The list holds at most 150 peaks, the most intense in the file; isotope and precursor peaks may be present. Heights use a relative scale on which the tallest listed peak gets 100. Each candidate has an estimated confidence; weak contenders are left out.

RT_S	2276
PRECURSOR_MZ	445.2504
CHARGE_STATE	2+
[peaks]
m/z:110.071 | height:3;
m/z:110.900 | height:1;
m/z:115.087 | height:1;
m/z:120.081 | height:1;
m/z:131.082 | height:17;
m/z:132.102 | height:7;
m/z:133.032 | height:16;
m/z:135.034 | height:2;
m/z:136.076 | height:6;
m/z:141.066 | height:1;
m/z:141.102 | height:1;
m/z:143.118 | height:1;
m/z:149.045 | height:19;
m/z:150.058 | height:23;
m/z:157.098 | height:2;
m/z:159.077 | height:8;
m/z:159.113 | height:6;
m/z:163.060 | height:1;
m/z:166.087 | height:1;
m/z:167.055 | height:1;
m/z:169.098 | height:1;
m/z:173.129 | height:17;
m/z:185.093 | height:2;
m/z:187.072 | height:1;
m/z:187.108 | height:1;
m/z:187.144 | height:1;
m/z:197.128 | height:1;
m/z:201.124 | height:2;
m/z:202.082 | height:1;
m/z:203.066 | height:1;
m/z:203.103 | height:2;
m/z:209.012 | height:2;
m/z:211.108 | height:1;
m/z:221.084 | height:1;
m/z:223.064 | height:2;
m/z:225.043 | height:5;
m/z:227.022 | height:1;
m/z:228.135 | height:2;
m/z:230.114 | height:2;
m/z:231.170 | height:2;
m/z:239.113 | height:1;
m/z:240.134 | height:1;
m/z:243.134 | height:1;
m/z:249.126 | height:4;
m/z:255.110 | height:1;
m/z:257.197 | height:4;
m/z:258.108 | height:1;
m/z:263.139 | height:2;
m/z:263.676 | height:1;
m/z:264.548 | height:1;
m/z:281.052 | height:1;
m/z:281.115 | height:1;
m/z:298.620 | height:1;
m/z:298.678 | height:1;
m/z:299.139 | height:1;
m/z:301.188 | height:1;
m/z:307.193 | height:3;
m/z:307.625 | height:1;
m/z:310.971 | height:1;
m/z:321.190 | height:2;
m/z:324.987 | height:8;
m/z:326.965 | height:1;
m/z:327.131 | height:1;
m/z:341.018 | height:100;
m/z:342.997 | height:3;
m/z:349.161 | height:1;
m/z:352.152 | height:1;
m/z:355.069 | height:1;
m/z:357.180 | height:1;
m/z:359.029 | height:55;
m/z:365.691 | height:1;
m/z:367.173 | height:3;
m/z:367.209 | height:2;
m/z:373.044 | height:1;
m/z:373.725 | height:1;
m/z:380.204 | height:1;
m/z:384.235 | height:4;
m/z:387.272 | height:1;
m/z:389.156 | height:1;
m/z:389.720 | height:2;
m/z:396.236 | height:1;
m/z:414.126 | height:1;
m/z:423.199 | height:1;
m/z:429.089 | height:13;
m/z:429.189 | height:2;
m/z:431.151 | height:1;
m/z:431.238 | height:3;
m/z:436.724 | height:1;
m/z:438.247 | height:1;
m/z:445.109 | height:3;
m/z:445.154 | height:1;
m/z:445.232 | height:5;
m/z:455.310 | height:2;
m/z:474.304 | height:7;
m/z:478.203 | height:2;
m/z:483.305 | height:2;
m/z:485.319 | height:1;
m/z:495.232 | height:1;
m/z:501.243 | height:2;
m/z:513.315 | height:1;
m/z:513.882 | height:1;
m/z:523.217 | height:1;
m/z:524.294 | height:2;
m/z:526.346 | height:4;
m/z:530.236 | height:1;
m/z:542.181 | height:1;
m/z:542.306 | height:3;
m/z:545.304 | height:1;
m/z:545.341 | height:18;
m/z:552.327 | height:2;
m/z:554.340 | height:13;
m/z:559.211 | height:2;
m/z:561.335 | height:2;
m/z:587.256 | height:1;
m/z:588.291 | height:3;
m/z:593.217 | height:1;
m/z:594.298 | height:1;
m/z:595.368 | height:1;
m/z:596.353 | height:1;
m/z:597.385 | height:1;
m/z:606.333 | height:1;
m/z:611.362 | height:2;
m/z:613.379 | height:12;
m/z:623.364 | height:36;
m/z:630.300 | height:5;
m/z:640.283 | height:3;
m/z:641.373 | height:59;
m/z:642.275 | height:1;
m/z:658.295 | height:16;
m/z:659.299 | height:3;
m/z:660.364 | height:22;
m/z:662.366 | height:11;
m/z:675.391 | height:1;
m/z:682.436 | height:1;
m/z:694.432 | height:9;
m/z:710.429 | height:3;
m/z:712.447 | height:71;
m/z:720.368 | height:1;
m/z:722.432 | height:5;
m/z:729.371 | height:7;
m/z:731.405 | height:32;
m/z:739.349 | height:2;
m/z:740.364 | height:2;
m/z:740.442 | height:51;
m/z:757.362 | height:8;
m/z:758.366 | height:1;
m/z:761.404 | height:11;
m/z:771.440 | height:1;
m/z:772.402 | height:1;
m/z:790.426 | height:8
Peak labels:
* 150.058 = y1
* 249.126 = y2
* 662.366 = y6
* 790.426 = y7
* 228.135 = b2
* 384.235 = b3
* 483.305 = b4
* 554.340 = b5
* 641.373 = b6
* 321.190 = b6++
* 740.442 = b7
* 211.108 = b2-NH3
* 367.209 = b3-NH3
* 623.364 = b6-H2O
* 722.432 = b7-H2O
* 455.310 = a4
* 526.346 = a5
* 613.379 = a6
* 712.447 = a7
Potential peptides:
  VQRVASVM (prob. 99%)
Calculated mass: 888.4851 Da
Mass error: +1.3 ppm
Matched intensity: 36%
Source protein: Proteasome subunit alpha type-2 (PSMA2, P25787)
Protein positions: 111-118
Taxon: Homo sapiens
Measured neutral mass: 888.486 Da

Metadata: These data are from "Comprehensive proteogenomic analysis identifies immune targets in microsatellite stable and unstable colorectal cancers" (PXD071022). Origin (species): Homo sapiens. Experimental condition: material: primary tumor tissue (colon); clinical group: colorectal adenocarcinoma; extract: HLA class I peptides (W6/32 immunoprecipitation). Keep in mind that nobody digested this sample with a protease before measuring it. Instrument of acquisition: Orbitrap Ascend.